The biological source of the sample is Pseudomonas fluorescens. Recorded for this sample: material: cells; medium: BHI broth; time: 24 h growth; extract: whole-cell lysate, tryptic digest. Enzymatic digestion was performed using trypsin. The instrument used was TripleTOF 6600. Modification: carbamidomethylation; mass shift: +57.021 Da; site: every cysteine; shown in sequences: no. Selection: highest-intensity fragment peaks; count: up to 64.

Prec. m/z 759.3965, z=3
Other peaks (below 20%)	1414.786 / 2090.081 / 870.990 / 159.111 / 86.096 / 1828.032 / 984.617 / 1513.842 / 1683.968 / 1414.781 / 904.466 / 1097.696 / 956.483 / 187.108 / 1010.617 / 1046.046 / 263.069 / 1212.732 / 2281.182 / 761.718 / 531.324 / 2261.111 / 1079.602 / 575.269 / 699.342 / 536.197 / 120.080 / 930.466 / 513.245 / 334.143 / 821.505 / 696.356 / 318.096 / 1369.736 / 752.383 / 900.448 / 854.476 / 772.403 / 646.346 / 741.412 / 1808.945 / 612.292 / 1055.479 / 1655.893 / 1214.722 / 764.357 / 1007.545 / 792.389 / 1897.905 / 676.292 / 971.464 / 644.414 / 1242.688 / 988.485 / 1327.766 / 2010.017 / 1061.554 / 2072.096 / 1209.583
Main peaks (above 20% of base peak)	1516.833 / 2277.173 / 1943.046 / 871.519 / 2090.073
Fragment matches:
| m/z | ion |
|---|---|
| 531.32 | y4 |
| 644.41 | y5 |
| 871.52 | y7 |
| 984.62 | y8 |
| 1097.70 | y9 |
| 1212.73 | y10 |
| 1327.77 | y11 |
| 1414.79 | y12 |
| 1513.84 | y13 |
| 1683.97 | y15 |
| 870.99 | y16(2+) |
| 1828.03 | y17 |
| 1943.05 | y18 |
| 2090.08 | y19 |
| 187.11 | b2 |
| 334.14 | b3 |
| 536.20 | b5 |
| 741.41 | y6-17 |
| 2072.10 | y19-18 |
| 159.11 | a2 |
| 263.07 | internal M(+15.99)D |
| 318.10 | internal SDD |
| 86.10 | imm(L/I) |
Best match: SVM(+15.99)DSGGLVSDDLIINLVKER (prob. 0.99)
Modified residues: oxidation on M3 | Chemical formula: C96H166N26O35S | Cleavages seen: 14 of 20 | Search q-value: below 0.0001 | Taxon: Pseudomonas fluorescens | Stretches of unproven order: S1-V2, G7-L8, I15-N16, V18-R21